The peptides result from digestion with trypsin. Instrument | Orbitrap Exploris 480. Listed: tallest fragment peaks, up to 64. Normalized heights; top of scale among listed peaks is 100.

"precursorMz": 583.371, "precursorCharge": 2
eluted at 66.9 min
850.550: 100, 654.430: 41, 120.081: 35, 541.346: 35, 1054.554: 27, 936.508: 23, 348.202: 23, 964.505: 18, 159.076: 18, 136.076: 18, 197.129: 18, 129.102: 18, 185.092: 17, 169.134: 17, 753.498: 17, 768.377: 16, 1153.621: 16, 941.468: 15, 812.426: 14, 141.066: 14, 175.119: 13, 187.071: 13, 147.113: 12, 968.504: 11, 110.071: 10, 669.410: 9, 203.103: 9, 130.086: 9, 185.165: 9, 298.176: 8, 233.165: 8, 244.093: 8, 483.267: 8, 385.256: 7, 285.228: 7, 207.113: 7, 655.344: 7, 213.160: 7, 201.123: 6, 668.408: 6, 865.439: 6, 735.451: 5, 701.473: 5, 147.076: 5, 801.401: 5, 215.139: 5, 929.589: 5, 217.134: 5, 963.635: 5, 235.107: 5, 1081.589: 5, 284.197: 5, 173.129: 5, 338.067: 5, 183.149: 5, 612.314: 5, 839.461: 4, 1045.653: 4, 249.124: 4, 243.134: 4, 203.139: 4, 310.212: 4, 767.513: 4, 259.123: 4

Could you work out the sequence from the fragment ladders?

A precursor at m/z 583.371 with charge 2+ means a neutral mass of 1164.727 Da.

The y series goes from the C-terminus, and its starting value is water plus a proton (19.018):
y1 175.119: +156.101 = R
y3 385.256: +210.137 = a gap, perhaps L/I + P
y ion 541.346: +156.090 = a gap, perhaps R, or G + V
y ion 654.430: +113.084 = L/I
y ion 753.498: +99.068 = V
y ion 850.550: +97.052 = P
y ion 963.635: +113.085 = L/I
Last y ion to whole peptide (MH+): 202.10 = possibly T + T

Result: (202.10 Da)LPVL(156.090 Da)(210.137 Da)R, incomplete where a mass is shown. L stands for leucine or isoleucine, which have the same mass.

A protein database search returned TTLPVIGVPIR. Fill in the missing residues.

- TT: calculated 202.095, observed 202.10
- GV: calculated 156.090, observed 156.090
- PI: calculated 210.137, observed 210.137
The whole peptide comes to 1164.723 Da, against 1164.727 measured.

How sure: confident
Fragment annotation:
ion	m/z
y1	175.12
y3	385.26
y5	541.35
y6	654.43
y7	753.50
y8	850.55
y9	963.64
b2	203.10
b2-H2O	185.09
b3-H2O	298.18
LPV internal	310.21